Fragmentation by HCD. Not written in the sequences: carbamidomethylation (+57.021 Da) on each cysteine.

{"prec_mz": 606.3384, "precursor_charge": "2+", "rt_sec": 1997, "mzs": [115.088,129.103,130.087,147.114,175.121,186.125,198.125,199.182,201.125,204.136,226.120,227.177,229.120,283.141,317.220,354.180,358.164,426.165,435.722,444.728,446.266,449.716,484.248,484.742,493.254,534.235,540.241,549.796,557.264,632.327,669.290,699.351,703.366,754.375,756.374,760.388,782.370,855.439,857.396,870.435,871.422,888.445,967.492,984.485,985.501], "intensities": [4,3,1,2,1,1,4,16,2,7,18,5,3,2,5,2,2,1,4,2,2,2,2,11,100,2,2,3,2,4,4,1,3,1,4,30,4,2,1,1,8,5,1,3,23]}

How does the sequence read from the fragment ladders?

Charge 2+ and m/z 606.3384 put the neutral mass of the precursor at 1210.662 Da.

The y-ion series, read from the C-terminus, with a start of 19.018 (water plus a proton):
y1 147.114: +128.096 = K
y2 204.136: +57.022 = G
y3 317.220: +113.084 = L/I
y4 446.266: +129.046 = E
y? 632.327: +186.061 = a gap that may be W, or A + D, or E + G (this step gives no order)
y? 703.366: +71.039 = A
y? 760.388: +57.022 = G
y? 888.445: +128.057 = Q
y? 985.501: +97.056 = P
Last y ion to whole peptide (MH+): 226.17 = perhaps L/I + L/I

These steps get as far as [226.17 Da]PQGA[186.061 Da]ELGK, leaving the gaps open. L stands for leucine or isoleucine, which have the same mass.

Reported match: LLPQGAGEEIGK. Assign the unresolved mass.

- LL: calculated 226.168, observed 226.17
- GE: calculated 186.064, observed 186.061
The whole peptide comes to 1210.656 Da, against 1210.662 measured.

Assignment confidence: secure
Peak annotations: 129.103 y1-H2O | 130.087 y1-NH3 | 147.114 y1 | 186.125 y2-H2O | 198.125 internal PQ-CO | 199.182 a2 | 204.136 y2 | 226.120 internal PQ | 227.177 b2 | 283.141 internal PQG | 317.220 y3 | 354.180 internal PQGA | 435.722 y9-H2O²⁺ | 444.728 y9²⁺ | 446.266 y4 | 484.248 y10-H2O²⁺ | 484.742 y10-NH3²⁺ | 493.254 y10²⁺ | 540.241 internal PQGAGE | 549.796 y11²⁺ | 632.327 y6 | 703.366 y7 | 760.388 y8 | 870.435 y9-H2O | 871.422 y9-NH3 | 888.445 y9 | 967.492 y10-H2O | 985.501 y10